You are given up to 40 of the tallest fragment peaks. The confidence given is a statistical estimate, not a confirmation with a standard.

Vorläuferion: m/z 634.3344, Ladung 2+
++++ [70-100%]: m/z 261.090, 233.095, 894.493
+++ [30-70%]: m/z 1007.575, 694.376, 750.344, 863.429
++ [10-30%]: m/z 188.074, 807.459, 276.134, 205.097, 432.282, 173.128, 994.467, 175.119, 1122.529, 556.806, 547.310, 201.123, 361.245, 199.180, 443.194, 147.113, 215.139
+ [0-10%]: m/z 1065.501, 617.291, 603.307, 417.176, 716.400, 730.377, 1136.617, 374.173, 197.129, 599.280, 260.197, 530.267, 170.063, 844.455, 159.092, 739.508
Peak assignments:
ion	m/z
y(1)	147.113
y(2)	260.197
y(3)	361.245
y(4)	432.282
y(5)	547.310
y(6)	694.376
y(7)	807.459
y(8)	894.493
y(9)	1007.575
y(10)	1136.617
b(2)	261.090
b(3)	374.173
b(4)-H2O	443.194
a(2)	233.095
int. IS-CO	173.128
int. TL-H2O	197.129
int. IS	201.123
int. TL	215.139
Sequence: MEISIFDATLK (0.99)
Monoisotopic mass: 1266.6530 Da
Error: +1.0 ppm
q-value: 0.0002
Protein: Vacuolar protein sorting 13 homolog B (Vps13b, A0A8I5Y7Q0)
Observed mass: 1266.654 Da

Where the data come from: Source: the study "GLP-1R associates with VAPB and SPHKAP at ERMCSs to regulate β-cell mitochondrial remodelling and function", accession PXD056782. Biological source: Rattus norvegicus. Digestion: trypsin. Recorded with HCD fragmentation (instrument: Q Exactive).